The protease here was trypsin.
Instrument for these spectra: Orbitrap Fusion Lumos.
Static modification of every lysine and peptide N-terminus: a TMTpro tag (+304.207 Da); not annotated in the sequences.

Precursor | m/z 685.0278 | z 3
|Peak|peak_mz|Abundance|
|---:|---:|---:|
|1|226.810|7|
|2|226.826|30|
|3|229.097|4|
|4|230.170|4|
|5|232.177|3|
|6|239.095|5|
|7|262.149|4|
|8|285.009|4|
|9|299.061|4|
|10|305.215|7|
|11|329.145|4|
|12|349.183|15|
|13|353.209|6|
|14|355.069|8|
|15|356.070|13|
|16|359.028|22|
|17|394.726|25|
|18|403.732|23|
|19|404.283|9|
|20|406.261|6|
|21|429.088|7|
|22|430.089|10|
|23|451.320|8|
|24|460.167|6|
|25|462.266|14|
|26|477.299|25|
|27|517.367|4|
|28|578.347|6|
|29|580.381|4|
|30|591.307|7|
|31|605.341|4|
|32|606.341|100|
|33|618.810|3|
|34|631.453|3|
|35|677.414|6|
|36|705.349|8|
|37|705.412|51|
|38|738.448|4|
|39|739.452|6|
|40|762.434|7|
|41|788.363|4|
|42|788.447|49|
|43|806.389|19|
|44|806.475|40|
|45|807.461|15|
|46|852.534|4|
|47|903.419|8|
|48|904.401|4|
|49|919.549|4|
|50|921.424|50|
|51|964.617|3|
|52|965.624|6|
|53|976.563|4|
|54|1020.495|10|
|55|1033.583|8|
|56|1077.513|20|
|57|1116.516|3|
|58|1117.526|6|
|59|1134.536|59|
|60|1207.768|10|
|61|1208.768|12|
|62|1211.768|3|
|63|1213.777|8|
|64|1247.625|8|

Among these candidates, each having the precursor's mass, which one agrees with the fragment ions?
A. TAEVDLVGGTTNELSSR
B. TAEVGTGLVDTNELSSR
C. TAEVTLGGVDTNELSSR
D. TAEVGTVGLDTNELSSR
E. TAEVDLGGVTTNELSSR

C, peptide TAEVTLGGVDTNELSSR.

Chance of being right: 0.99
Annotated peaks: 262.149: y2; 305.215: cleaved tag; 329.145: int. GGVD; 349.183: y3; 406.261: b1; 460.167: int. DTNE; 462.266: y4; 477.299: b2; 578.347: a3; 591.307: y5; 606.341: b3; 677.414: a4; 705.349: y6; 705.412: b4; 788.447: b5-H2O; 806.389: y7; 903.419: y8-H2O; 904.401: y8-NH3; 919.549: b6; 921.424: y8; 976.563: b7; 1020.495: y9; 1033.583: b8; 1077.513: y10; 1116.516: y11-H2O; 1134.536: y11; 1247.625: y12